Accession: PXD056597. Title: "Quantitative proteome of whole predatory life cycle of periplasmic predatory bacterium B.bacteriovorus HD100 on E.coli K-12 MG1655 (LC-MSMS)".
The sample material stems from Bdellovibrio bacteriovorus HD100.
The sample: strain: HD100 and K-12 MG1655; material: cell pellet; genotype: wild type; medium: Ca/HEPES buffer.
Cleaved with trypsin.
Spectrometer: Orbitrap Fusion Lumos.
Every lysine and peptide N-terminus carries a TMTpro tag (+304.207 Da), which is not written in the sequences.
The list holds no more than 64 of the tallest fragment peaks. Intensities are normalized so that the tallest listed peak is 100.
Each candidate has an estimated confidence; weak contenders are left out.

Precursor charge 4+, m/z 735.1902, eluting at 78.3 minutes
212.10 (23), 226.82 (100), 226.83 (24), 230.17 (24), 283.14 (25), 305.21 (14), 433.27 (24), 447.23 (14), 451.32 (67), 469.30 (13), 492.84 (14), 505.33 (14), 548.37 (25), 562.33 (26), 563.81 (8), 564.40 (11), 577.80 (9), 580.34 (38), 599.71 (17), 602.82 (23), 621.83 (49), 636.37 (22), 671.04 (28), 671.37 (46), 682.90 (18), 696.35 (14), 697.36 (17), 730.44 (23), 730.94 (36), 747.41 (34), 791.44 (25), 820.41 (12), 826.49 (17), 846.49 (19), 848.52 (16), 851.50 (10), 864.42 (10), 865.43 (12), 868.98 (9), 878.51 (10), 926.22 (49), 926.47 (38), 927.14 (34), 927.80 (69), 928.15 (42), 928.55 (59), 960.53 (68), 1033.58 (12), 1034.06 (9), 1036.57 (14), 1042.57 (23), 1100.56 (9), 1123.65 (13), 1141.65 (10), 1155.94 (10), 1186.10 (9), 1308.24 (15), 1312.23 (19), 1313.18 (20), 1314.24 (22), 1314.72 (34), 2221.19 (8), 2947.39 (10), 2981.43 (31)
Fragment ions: 451.32 -> y1 +K | 564.40 -> y2 +I | 826.49 -> y4 +DF | 1042.57 -> y6 +TD | 1141.65 -> y7 +V | 851.50 -> y9++ +QK | 469.30 -> b3++ +KAE | 1123.65 -> b5 +AD | 562.33 -> b5++ | 682.90 -> b7++ +IQ | 599.71 -> b8+++ +K | 730.94 -> p-NH3++++ | 305.21 -> whole tag
Likeliest peptide: KAEADIQKVTDDFIK
ID confidence: 99%
Other candidates: nothing close
PTMs: only the fixed ones; Elemental formula: C108[13C]28H225N23[15N]8O38; Calculated monoisotopic mass: 2936.7329 Da; Mass error: -0.4 ppm; Backbone bonds with an ion: 9 of 14; Protein: Ribosome-recycling factor (frr, P61302); Order taken from the database: K1-E3, A4-D5, T10-D11, D12-F13